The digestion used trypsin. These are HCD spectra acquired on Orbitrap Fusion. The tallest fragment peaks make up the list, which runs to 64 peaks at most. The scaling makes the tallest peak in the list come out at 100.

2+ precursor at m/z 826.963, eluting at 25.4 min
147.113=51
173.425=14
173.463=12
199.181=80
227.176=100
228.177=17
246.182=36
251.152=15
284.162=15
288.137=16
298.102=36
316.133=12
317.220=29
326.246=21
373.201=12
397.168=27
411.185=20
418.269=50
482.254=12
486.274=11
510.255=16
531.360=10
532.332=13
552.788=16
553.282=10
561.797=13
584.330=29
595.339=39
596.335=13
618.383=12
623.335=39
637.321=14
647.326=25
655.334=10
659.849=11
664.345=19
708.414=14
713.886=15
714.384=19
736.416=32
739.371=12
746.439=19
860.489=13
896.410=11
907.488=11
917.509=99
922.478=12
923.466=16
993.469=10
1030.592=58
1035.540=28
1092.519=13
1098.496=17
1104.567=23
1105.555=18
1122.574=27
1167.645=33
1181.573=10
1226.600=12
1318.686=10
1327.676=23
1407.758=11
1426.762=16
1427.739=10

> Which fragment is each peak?
y1 +K = 147.113, y2 +V = 246.182, y3 +A = 317.220, y4 +T = 418.269, y5 +I = 531.360, y6 +S = 618.383, y8 +GA = 746.439, y9 +N = 860.489, y10 +G = 917.509, y11 +L = 1030.592, y12 +H = 1167.645, y12(2+) = 584.330, y13 +C[+57.0215] = 1327.676, y13(2+) = 664.345, y14 +V = 1426.762, y14(2+) = 713.886, b2 +II = 227.176, b3 +V = 326.246, b4 +C[+57.0215] = 486.274, b5 +H = 623.335, b6 +L = 736.416, b8 +GN = 907.488, b10 +GA = 1035.540, b11 +S = 1122.574, b11(2+) = 561.797, b14 +ITA = 1407.758, y13-H2O(2+) = 655.334, b11-H2O = 1104.567, b11-NH3 = 1105.555, b11-H2O(2+) = 552.788, b11-NH3(2+) = 553.282, b13-H2O = 1318.686, b13-H2O(2+) = 659.849, a2 = 199.181, a5 = 595.339, HL internal = 251.152, VC[+57.0215]H internal = 397.168, C[+57.0215]HL internal = 411.185, IVC[+57.0215]H internal = 510.255, y14(2+) iso1 = 714.384

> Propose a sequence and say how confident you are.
{"IIVC[+57.0215]HLGNGASITAVK": "confident, 99%"}